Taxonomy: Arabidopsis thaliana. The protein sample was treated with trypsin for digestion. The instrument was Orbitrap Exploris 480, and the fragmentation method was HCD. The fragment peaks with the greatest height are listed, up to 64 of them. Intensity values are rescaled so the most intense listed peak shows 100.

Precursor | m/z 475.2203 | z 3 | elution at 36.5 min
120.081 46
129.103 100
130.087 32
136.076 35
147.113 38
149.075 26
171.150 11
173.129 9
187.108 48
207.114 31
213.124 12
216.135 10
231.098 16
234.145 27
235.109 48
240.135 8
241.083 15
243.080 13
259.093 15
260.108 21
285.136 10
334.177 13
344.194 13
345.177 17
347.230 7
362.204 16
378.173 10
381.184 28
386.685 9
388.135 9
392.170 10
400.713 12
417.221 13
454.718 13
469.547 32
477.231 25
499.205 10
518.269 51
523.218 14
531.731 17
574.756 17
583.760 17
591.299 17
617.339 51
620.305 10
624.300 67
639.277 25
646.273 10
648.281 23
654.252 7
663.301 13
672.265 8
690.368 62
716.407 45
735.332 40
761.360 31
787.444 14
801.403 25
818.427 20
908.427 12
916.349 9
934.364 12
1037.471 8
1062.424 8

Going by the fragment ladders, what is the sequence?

Neutral precursor mass: 1422.639 Da, from m/z 475.2203 at charge 3+.

y series read C-terminus first; origin at water plus a proton (19.018):
y1 147.113: +128.095 = K
y2 234.145: +87.032 = S
y3 362.204: +128.059 = Q
y4 477.231: +115.027 = D
y5 624.300: +147.069 = F
y6 761.360: +137.060 = H
y7 908.427: +147.067 = F
y8 1037.471: +129.044 = E
The whole peptide (MH+) lies 386.18 above the last y ion, matching a gap, not read here

That gives [gap 386.18]EFHFDQSK; these steps do not settle the rest.

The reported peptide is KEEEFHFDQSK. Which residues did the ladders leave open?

The gap of 386.18 is KEE, calculated 386.180.
The peptide's calculated mass is 1422.642 Da.

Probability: 0.99
Annotation:
147.113,y1
234.145,y2
362.204,y3
477.231,y4
624.300,y5
761.360,y6
381.184,y6²⁺
908.427,y7
454.718,y7²⁺
1037.471,y8
583.760,y9²⁺
648.281,y10²⁺
663.301,b5
531.731,b8²⁺
639.277,b10²⁺
129.103,y1-H2O
130.087,y1-NH3
216.135,y2-H2O
344.194,y3-H2O
345.177,y3-NH3
574.756,y9-H2O²⁺
240.135,b2-H2O
499.205,b4-NH3
646.273,b5-NH3
392.170,b6-NH3²⁺
523.218,b8-NH3²⁺
469.547,prec-NH3³⁺
231.098,int(EE-CO)
241.083,int(EE-H2O)
259.093,int(EE)
285.136,int(FH)
388.135,int(EEE)
120.081,Imm-F